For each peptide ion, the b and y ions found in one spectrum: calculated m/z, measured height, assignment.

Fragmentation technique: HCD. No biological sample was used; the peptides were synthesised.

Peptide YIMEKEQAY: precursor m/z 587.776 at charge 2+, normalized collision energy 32
(182.081 629) <y1>
(253.118 210) <y2>
(277.155 749) <b2>
(381.177 80) <y3>
(408.195 60) <b3>
(449.702 20) <y7^2>
(497.239 50) <b8^2>
(510.219 50) <y4>
(537.238 50) <b4>
(638.314 380) <y5>
(665.333 10) <b5>
(767.357 300) <y6>
(794.375 70) <b6>
(898.398 999) <y7>
(922.434 70) <b7>
(993.471 60) <b8>
(1011.482 90) <y8>

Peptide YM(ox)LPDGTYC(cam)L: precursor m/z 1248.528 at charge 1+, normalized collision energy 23
(311.106 30) <b2>
(424.190 40) <b3>
(636.270 90) <b5>
(693.291 60) <b6>
(794.339 190) <b7>
(825.345 999) <y7>
(938.429 519) <y8>
(957.402 300) <b8>
(1085.464 40) <y9>
(1117.433 210) <b9>

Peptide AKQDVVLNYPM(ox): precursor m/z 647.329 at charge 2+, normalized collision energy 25
(166.053 30) <y1>
(200.139 20) <b2>
(263.106 999) <y2>
(426.169 170) <y3>
(443.225 30) <b4>
(516.280 10) <b9^2>
(540.212 50) <y4>
(542.293 90) <b5>
(641.362 150) <b6>
(653.296 100) <y5>
(752.365 50) <y6>
(754.446 90) <b7>
(868.489 90) <b8>
(1031.552 300) <b9>

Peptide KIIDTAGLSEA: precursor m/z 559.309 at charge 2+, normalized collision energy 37
(219.098 130) <y2>
(242.186 91) <b2>
(306.130 169) <y3>
(321.695 52) <b6^2>
(350.205 26) <b7^2>
(355.270 234) <b3>
(450.263 26) <b9^2>
(470.297 208) <b4>
(571.345 221) <b5>
(642.382 260) <b6>
(699.404 999) <b7>
(812.488 376) <b8>
(899.520 156) <b9>
(1028.562 26) <b10>

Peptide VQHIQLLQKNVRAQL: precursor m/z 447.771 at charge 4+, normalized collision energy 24
(132.102 230) <y1>
(228.134 77) <b2>
(303.672 192) <b5^2>
(350.709 19) <y6^2>
(360.214 96) <b6^2>
(363.557 19) <b9^3>
(365.193 250) <b3>
(401.572 38) <b10^3>
(414.756 77) <y7^2>
(416.756 58) <b7^2>
(475.296 58) <y12^3>
(478.277 77) <b4>
(478.785 135) <y8^2>
(480.785 38) <b8^2>
(486.628 58) <b12^3>
(487.299 135) <y4>
(510.307 38) <b13^3>
(520.983 346) <y13^3>
(535.327 327) <y9^2>
(552.993 999) <b14^3>
(563.669 557) <y14^3>
(586.367 135) <y5>
(591.870 519) <y10^2>
(601.854 38) <b10^2>
(606.336 173) <b5>
(655.899 154) <y11^2>
(700.410 192) <y6>
(712.441 115) <y12^2>
(719.420 154) <b6>
(828.505 58) <y7>
(832.504 58) <b7>
(956.564 38) <y8>
(960.562 38) <b8>

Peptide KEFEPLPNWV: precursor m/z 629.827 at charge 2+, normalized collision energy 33
(118.086 170) <y1>
(258.145 110) <b2>
(304.166 460) <y2>
(316.158 10) <b5^2>
(372.700 10) <b6^2>
(405.213 110) <b3>
(418.208 60) <y3>
(421.226 30) <b7^2>
(478.248 20) <b8^2>
(515.261 579) <y4>
(534.256 380) <b4>
(571.287 90) <b9^2>
(628.345 40) <y5>
(631.309 100) <b5>
(725.398 70) <y6>
(744.393 999) <b6>
(841.445 40) <b7>
(955.488 779) <b8>
(1141.568 60) <b9>

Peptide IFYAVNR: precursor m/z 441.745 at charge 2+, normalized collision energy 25
(175.119 10) <y1>
(261.160 220) <b2>
(289.162 20) <y2>
(311.669 30) <y5^2>
(385.203 20) <y6^2>
(388.230 80) <y3>
(424.223 20) <b3>
(459.267 220) <y4>
(622.331 999) <y5>
(769.399 240) <y6>

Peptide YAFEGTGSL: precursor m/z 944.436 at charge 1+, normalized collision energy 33
(132.102 90) <y1>
(219.134 200) <y2>
(235.108 999) <b2>
(276.155 130) <y3>
(377.203 70) <y4>
(382.176 370) <b3>
(434.225 110) <y5>
(511.219 100) <b4>
(563.267 70) <y6>
(568.240 40) <b5>
(669.288 20) <b6>
(710.336 50) <y7>
(813.341 20) <b8>

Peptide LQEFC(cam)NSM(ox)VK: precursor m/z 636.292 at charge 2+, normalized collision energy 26
(147.113 50) <y1>
(242.150 649) <b2>
(246.181 30) <y2>
(371.193 220) <b3>
(377.665 20) <y6^2>
(393.217 30) <y3>
(451.199 30) <y7^2>
(480.249 60) <y4>
(518.261 40) <b4>
(579.750 130) <y9^2>
(594.292 90) <y5>
(754.322 250) <y6>
(901.391 390) <y7>
(1030.433 999) <y8>
(1125.470 10) <b9>
(1158.492 20) <y9>

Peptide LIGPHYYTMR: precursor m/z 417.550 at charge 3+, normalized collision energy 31
(175.119 210) <y1>
(227.175 50) <b2>
(306.159 40) <y2>
(407.207 120) <y3>
(435.700 769) <y6^2>
(484.226 230) <y7^2>
(512.737 589) <y8^2>
(569.279 200) <y9^2>
(570.270 589) <y4>
(733.334 999) <y5>
(870.393 420) <y6>
(967.445 30) <y7>
(1024.467 50) <y8>

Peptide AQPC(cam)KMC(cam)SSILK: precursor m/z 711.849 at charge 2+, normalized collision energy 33
(147.113 150) <y1>
(200.103 350) <b2>
(260.197 150) <y2>
(373.281 20) <y3>
(460.313 20) <y4>
(483.759 30) <y8^2>
(547.345 30) <y5>
(563.774 140) <y9^2>
(612.301 999) <y10^2>
(707.376 90) <y6>
(716.322 20) <b6>
(838.416 190) <y7>
(966.511 190) <y8>
(1050.417 10) <b9>
(1126.542 90) <y9>
(1163.501 10) <b10>
(1223.594 599) <y10>

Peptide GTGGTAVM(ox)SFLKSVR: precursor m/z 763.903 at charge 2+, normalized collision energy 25
(159.076 60) <b2>
(175.119 410) <y1>
(216.098 60) <b3>
(273.119 80) <b4>
(274.187 110) <y2>
(361.219 739) <y3>
(374.167 150) <b5>
(445.204 160) <b6>
(489.314 320) <y4>
(541.805 200) <y9^2>
(544.273 180) <b7>
(577.324 430) <y10^2>
(602.398 250) <y5>
(627.313 80) <b13^2>
(627.847 370) <y11^2>
(656.358 350) <y12^2>
(684.869 959) <y13^2>
(691.308 100) <b8>
(735.393 350) <y14^2>
(749.467 280) <y6>
(836.499 699) <y7>
(983.534 999) <y8>
(1082.603 679) <y9>
(1153.640 360) <y10>
(1166.587 220) <b12>
(1254.688 160) <y11>
(1352.688 140) <b14>

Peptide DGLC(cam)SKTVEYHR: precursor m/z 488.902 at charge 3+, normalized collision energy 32
(156.593 20) <y2^2>
(173.056 110) <b2>
(175.119 180) <y1>
(238.124 100) <y3^2>
(286.140 70) <b3>
(302.646 10) <y4^2>
(312.178 130) <y2>
(352.180 30) <y5^2>
(402.704 30) <y6^2>
(446.170 10) <b4>
(466.751 100) <y7^2>
(475.241 330) <y3>
(510.267 190) <y8^2>
(590.282 999) <y9^2>
(604.284 509) <y4>
(646.824 110) <y10^2>
(661.297 10) <b6>
(675.335 60) <y11^2>
(703.352 230) <y5>
(762.345 100) <b7>
(804.400 420) <y6>
(932.495 90) <y7>
(1019.527 60) <y8>